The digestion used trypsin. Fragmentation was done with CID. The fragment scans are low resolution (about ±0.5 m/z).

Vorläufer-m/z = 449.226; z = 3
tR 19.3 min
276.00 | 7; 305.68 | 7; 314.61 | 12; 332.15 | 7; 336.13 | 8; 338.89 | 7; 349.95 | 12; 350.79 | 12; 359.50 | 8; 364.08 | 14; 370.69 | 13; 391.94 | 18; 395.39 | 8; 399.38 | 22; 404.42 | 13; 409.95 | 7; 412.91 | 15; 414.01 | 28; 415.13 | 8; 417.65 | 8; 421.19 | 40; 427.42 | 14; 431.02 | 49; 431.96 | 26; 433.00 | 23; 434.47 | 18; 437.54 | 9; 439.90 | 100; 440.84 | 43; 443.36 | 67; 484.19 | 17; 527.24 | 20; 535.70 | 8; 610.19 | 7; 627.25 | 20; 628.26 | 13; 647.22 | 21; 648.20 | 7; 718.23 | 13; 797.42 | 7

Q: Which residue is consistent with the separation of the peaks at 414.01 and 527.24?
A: The distance between the peaks is 113.23, which fits the residue mass of leucine or isoleucine (L/I), 113.08.

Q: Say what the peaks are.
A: {"y_2 +TR": 276.00, "y_4 +AH": 484.19, "y_5 +M[Dioxidation]": 647.22, "y_6 +A": 718.23, "y_6++": 359.50, "b_4": 414.01, "b_5 +I": 527.24, "b_6++ +T": 314.61, "b_10++": 535.70, "b_6-H2O": 610.19, "precursor-H2O+++": 443.36, "b_4 M+1": 415.13, "y_5 M+1": 648.20}

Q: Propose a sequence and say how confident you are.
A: RAGEITAM[Dioxidation]AHTR, 90%

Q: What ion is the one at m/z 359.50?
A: The peak at m/z 359.50 is the ion y_6++, which here means the last 6 residues (AMAHTR), charge 2+.

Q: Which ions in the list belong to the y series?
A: y2, y4, y5 and y6.

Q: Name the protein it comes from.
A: Xaa-Pro aminopeptidase (pepP, P15034), residues 187 to 198.